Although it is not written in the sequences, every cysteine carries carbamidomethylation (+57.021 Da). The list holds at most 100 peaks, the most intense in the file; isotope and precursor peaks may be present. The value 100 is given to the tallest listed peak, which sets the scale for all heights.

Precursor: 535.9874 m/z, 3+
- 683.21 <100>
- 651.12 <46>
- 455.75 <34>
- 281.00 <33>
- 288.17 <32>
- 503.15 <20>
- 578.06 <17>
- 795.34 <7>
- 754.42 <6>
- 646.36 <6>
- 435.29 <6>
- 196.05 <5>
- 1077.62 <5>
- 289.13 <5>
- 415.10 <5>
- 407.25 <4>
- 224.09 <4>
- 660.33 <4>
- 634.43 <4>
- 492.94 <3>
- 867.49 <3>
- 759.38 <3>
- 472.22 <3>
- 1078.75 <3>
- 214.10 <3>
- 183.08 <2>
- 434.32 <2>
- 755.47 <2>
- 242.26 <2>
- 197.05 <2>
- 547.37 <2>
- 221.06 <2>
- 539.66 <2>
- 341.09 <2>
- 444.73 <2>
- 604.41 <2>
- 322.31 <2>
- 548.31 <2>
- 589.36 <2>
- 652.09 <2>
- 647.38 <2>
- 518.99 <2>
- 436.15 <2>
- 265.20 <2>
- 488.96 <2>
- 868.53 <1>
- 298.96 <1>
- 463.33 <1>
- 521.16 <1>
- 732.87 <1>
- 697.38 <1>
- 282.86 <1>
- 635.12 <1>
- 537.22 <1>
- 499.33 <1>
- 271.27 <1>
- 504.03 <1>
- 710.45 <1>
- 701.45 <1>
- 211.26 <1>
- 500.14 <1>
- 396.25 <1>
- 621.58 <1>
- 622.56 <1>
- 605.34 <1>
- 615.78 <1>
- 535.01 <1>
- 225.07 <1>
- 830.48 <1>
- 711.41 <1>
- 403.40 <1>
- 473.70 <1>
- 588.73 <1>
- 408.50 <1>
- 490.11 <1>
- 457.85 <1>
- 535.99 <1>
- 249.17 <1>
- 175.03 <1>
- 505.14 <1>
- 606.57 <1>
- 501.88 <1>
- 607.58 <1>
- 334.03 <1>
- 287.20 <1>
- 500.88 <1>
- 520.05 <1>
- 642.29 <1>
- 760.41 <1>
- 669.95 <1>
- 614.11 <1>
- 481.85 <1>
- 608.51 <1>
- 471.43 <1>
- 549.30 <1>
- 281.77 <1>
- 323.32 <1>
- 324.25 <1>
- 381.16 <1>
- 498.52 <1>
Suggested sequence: QLPILGPKIGWDLR [high, 99%]
Elemental formula: C76H124N20O18
Mass error: +0.1 ppm
Matched intensity: 59%
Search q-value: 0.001
From protein: Tryptophan synthase (trp2, O13831)
Measured neutral mass: 1604.940 Da
Specificity: one end was not made by the enzyme
Assigned peaks: a2 at 214.10, b2-H2O at 224.09, b2 at 242.26, y2 at 288.17, b4-H2O at 434.32, y12 3+ at 455.75, y8 2+ at 492.94, y10 2+ at 578.06, y11 2+ at 634.43, y5 at 646.36, y5 13C at 647.38, b12-H2O 2+ at 651.12, y12 2+ at 683.21, y6 at 759.38, y6 13C at 760.41

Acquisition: organism=Schizosaccharomyces pombe OY26. Sample details: strain: oy26; material: whole cell lysate; extract: in-gel digest with GluC. Proteolysis: Glu-C. Acquisition details: instrument LTQ Orbitrap Elite, fragmentation CID. Fragment tolerance: 0.5 m/z.